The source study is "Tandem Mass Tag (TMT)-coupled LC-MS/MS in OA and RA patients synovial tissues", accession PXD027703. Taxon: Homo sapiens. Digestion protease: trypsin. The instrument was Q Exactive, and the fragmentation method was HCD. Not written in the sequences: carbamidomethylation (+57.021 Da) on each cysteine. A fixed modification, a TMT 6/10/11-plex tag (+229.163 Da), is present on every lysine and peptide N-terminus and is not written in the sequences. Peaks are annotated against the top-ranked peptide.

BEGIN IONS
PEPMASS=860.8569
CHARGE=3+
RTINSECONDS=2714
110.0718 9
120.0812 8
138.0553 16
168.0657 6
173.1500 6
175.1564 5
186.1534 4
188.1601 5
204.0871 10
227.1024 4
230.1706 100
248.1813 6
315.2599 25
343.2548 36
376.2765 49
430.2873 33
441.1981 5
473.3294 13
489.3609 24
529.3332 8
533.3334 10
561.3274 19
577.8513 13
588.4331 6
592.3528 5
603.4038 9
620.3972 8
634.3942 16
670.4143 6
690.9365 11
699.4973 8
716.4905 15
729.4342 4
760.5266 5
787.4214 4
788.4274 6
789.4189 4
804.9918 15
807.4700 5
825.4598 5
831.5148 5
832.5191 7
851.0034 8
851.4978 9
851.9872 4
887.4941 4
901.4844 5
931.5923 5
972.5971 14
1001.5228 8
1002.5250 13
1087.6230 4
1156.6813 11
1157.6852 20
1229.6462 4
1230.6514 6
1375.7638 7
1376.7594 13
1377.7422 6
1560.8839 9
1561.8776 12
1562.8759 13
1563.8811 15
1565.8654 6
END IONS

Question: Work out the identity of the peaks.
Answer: 376.28 y1+; 489.36 y2+; 588.43 y3+; 972.60 y7+; 1087.62 y8+; 577.85 b6++; 634.39 b7++; 690.94 b8++; 804.99 b10++; 430.29 a2+; 441.20 internal-LDPD; 230.17 intact tag

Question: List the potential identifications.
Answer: DIKPQNLLLDPDTAVLK
Probability correct: 0.99
Close rivals: none

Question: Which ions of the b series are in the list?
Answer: b6, b7, b8 and b10.

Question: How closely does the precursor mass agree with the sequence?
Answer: Theoretical m/z = 860.8575, thus error = -0.7 ppm.